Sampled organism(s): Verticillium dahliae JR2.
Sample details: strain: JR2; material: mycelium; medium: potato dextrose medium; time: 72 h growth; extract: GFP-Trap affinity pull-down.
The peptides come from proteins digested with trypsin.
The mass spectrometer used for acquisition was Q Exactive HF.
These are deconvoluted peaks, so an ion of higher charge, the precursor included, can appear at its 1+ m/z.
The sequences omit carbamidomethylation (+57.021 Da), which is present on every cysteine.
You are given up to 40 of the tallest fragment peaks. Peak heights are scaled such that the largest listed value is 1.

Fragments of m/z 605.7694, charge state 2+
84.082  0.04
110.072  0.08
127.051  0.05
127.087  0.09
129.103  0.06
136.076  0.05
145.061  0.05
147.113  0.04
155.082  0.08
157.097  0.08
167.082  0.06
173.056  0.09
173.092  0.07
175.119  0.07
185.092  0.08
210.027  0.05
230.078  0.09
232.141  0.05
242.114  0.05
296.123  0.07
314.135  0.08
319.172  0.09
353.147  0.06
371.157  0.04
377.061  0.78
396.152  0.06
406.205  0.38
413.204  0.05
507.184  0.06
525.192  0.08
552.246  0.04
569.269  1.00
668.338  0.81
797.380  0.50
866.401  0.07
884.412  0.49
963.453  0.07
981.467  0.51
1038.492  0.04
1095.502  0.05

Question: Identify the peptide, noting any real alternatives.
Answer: N(deam)GGPSEVYSSGR (prob. 0.99)

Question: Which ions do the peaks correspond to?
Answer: int. GP-CO 127.09, immonium Y 136.08, a2 145.06, int. GP 155.08, int. PS-CO 157.10, int. PS-H2O 167.08, b2 173.06, y1 175.12, int. PS 185.09, b3 230.08, y2 232.14, int. GPS 242.11, int. PSE-H2O 296.12, int. PSE 314.14, y3 319.17, int. GPSE 371.16, b5-H2O 396.15, y4 406.21, int. PSEV 413.20, b6-H2O 525.19, y5-NH3 552.25, y5 569.27, y6 668.34, y7 797.38, y8-H2O 866.40, y8 884.41, y9-H2O 963.45, y9 981.47, y10 1038.49, y11 1095.50

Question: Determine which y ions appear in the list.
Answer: y1, y2, y3, y4, y5, y6, y7, y8, y9, y10 and y11.